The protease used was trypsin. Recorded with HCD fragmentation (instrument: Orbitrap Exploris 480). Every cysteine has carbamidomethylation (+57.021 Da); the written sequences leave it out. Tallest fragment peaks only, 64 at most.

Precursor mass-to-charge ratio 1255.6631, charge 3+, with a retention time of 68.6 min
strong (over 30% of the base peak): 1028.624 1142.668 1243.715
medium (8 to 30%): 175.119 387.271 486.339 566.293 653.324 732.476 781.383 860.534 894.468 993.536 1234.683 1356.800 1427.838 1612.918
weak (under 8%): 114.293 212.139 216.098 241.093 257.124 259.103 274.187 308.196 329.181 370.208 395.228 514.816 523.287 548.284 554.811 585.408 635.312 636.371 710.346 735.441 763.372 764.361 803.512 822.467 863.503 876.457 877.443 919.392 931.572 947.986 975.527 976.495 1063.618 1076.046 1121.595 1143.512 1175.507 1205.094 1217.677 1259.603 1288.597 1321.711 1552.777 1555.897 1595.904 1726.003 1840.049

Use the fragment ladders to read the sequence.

For precursor m/z 1255.6631 and charge 3+: neutral mass 3763.967 Da.

y ladder (C-terminus first), start = water + proton (19.018):
y1 175.119: +156.101 = R
y2 274.187: +99.068 = V
y3 387.271: +113.084 = L/I
y4 486.339: +99.068 = V
y5 585.408: +99.069 = V
y6 732.476: +147.068 = F
y7 803.512: +71.036 = A
y8 860.534: +57.022 = G
y9 931.572: +71.038 = A
y10 1028.624: +97.052 = P
y11 1142.668: +114.044 = N
y12 1243.715: +101.047 = T
y13 1356.800: +113.085 = L/I
y14 1427.838: +71.038 = A
y15 1555.897: +128.059 = Q
y16 1612.918: +57.021 = G
y17 1726.003: +113.085 = L/I
y18 1840.049: +114.046 = N
Step from the final y ion to the whole peptide (MH+): 1924.93 = residues not identified by this step

Stepping through the b ions from the N-terminus, beginning from a proton (1.007):
b 259.103: +258.096 = a gap consistent with E + E
b 566.293: +307.190 = residues not identified by this step
b 653.324: +87.031 = S
b 710.346: +57.022 = G
b 781.383: +71.037 = A
b 894.468: +113.085 = L/I
b 993.536: +99.068 = V
b 1121.595: +128.059 = Q
b 1234.683: +113.088 = L/I
b 1321.711: +87.028 = S
b 1552.777: +231.066 = tentatively A + C(+57.02), order unknown

From b 1552.777, y 1840.049 and the neutral mass: 373.16 = residues not identified by this step

Sequence with mass gaps: [gap 258.096][gap 307.190]SGALVQLS[gap 231.066][gap 373.16]NLGQALTNPAGAFVVLVR. Leu and Ile weigh the same, so both are written L.

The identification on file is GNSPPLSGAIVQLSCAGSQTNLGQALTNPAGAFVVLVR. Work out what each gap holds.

258.096 = GNS (calculated 258.096)
307.190 = PPL (calculated 307.190)
231.066 = C(cam)A (calculated 231.068)
373.16 = GSQT (calculated 373.160)
The whole peptide comes to 3763.968 Da, against 3763.967 measured.

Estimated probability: 99%
Fragment matches: 175.12 [y1], 274.19 [y2], 387.27 [y3], 486.34 [y4], 585.41 [y5], 732.48 [y6], 803.51 [y7], 860.53 [y8], 931.57 [y9], 1028.62 [y10], 514.82 [y10^2], 1142.67 [y11], 1243.72 [y12], 1356.80 [y13], 1427.84 [y14], 1555.90 [y15], 1612.92 [y16], 1726.00 [y17], 863.50 [y17^2], 1840.05 [y18], 259.10 [b3], 566.29 [b6], 653.32 [b7], 710.35 [b8], 781.38 [b9], 894.47 [b10], 993.54 [b11], 1121.60 [b12], 1234.68 [b13], 1321.71 [b14], 1552.78 [b16], 241.09 [b3-H2O], 548.28 [b6-H2O], 635.31 [b7-H2O], 763.37 [b9-H2O], 764.36 [b9-NH3], 876.46 [b10-H2O], 877.44 [b10-NH3], 975.53 [b11-H2O], 216.10 [internal-SQ], 257.12 [internal-GQA], 308.20 [internal-PPL], 329.18 [internal-QLS], 370.21 [internal-LGQA], 395.23 [internal-SPPL], 523.29 [internal-PPLSGA]